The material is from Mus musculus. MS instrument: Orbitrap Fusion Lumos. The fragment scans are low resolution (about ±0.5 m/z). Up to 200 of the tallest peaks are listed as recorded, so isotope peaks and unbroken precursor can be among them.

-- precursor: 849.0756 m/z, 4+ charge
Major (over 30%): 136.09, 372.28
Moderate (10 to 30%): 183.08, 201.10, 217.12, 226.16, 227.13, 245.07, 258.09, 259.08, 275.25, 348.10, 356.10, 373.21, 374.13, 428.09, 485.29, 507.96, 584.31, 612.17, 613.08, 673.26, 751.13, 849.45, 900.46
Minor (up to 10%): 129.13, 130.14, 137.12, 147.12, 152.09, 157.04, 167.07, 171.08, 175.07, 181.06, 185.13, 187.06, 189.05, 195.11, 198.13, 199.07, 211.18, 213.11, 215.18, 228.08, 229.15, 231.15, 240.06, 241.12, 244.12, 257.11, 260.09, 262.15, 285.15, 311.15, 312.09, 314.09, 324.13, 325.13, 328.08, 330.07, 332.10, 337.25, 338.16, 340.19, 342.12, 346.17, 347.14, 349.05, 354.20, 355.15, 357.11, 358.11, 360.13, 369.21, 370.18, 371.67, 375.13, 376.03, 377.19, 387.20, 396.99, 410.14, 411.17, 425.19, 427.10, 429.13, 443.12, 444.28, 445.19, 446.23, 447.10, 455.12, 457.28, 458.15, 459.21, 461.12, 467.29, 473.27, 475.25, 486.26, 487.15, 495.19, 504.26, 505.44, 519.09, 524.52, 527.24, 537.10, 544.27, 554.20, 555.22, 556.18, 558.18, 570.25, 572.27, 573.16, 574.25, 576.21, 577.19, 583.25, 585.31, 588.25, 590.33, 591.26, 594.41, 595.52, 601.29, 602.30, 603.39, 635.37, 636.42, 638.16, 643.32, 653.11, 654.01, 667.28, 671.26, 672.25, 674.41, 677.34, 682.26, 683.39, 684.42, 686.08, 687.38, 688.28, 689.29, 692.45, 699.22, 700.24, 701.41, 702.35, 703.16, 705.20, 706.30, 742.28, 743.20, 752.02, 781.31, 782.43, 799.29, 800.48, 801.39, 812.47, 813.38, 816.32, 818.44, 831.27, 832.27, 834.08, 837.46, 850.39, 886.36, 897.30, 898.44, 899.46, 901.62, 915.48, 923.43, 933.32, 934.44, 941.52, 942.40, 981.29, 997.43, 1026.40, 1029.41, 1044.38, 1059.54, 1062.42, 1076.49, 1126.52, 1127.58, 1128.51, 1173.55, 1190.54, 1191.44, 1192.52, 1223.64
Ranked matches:
1. EVEEDSEDEEMS(+79.97)EDEDDSSGEEEVVIPQK, 0.45
2. EVEEDSEDEEMSEDEDDS(+79.97)SGEEEVVIPQK, 0.30
3. EVEEDSEDEEMSEDEDDSS(+79.97)GEEEVVIPQK, 0.20
Positional isomers that this scan does not fully resolve.
Protein match: Nucleolin (Ncl, P09405) | Protein positions: 23-51 | Organism: Mus musculus
Ions assigned, taking the likeliest candidate:
372.28,y3
373.21,y3 M+1
485.29,y4
584.31,y5
201.10,a2
258.09,y2-NH3
275.25,y2
683.39,y6
585.31,y5 M+1
358.11,b3
340.19,b3-H2O
330.07,a3
1191.44,b10
147.12,y1
229.15,b2
602.30,b5
1062.42,b9
689.29,b6
933.32,b8
812.47,y7
684.42,y6 M+1
486.26,y4 M+1
941.52,y8
934.44,b8 M+1
1192.52,b10 M+1